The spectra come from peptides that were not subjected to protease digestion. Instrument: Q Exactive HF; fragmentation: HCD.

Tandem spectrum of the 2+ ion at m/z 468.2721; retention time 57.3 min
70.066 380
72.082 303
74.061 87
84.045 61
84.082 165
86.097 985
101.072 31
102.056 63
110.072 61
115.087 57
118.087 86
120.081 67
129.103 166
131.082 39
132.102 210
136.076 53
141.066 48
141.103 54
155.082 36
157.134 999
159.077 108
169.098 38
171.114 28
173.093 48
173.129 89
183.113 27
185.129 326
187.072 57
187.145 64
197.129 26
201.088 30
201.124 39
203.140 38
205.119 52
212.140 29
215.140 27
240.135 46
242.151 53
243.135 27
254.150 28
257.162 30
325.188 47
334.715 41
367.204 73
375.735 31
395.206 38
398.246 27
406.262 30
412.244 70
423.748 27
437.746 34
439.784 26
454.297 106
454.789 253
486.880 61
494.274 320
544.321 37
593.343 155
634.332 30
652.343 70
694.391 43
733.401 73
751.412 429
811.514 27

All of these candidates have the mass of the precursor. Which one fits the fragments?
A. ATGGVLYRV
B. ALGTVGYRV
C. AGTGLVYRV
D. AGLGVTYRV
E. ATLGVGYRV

Pick B, ALGTVGYRV. Matches (b and y ions) = 2 for A, 7 for B, 1 for C, 4 for D and 4 for E.

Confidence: 90%
Close rivals: LAGTVHPQL 10%
Fragment annotation, assuming the first: imm V 72.082 | imm T 74.061 | imm L/I 86.097 | y1 118.087 | internal-GT-CO 131.082 | imm Y 136.076 | internal-GT-H2O 141.066 | a2 157.134 | internal-GT 159.077 | internal-LG 171.114 | internal-TV-CO 173.129 | internal-TV-H2O 183.113 | b2 185.129 | internal-TV 201.124 | b3 242.151 | y2-NH3 257.162 | b4-H2O 325.188 | y7-H2O++ 367.204 | y8-H2O++ 423.748 | y4 494.274 | y5 593.343 | y6 694.391 | y7-H2O 733.401 | y7 751.412